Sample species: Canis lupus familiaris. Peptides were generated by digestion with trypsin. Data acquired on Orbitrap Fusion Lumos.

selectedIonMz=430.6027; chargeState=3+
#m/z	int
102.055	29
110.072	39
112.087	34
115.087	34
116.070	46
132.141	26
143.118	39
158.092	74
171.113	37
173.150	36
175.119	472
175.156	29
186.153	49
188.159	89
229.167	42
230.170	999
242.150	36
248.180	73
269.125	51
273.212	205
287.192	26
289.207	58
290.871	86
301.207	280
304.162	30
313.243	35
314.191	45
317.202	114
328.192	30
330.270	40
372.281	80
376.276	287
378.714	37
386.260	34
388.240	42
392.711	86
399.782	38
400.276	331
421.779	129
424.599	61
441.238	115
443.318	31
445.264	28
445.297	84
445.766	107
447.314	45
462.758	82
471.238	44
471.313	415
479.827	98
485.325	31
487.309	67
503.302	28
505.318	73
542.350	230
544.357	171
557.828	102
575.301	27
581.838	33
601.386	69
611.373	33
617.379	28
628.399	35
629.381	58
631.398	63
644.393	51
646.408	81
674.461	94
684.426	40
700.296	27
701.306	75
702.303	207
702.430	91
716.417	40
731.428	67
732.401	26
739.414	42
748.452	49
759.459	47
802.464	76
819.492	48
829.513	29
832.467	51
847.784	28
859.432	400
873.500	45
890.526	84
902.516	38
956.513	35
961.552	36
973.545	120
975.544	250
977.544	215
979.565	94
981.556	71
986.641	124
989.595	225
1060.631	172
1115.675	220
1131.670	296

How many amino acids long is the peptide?
Its length is 8 residues.

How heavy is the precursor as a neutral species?
Result 1288.786 Da; calc: (m/z − 1.00728) × 3.

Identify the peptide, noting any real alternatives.
1) [TMT6plex]-AVAASK[TMT6plex]ER (confidence 99%)

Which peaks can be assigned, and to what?
E immonium at 102.055, R-NH3 immonium at 112.087, y(1)-NH3 at 158.092, y(1) at 175.119, whole tag at 230.170, internal VAA at 242.150, a(1) at 273.212, b(1) at 301.207, y(2) at 304.162, a(2) at 372.281, b(2) at 400.276, p-H2O³⁺ at 424.599, a(3) at 443.318, y(6)²⁺ at 445.766, b(3) at 471.313, b(4) at 542.350, a(5) at 601.386, b(5)-H2O at 611.373, b(5) at 629.381, y(3)-NH3 at 644.393, y(4)-NH3 at 731.428, y(4) at 748.452, y(5)-NH3 at 802.464, y(5) at 819.492, y(6)-NH3 at 873.500, y(6) at 890.526, b(6) at 986.641, y(7) at 989.595, b(7) at 1115.675

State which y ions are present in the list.
y1, y2, y4, y5, y6 and y7.

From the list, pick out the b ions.
b1, b2, b3, b4, b5, b6 and b7.

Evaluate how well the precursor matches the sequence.
The mass error is -0.5 ppm, as the calculated m/z is 430.6029.

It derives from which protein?
Histone H2B (A0A8C0TVM6), residues 47 to 54 (other genes whose proteins hold it: 12).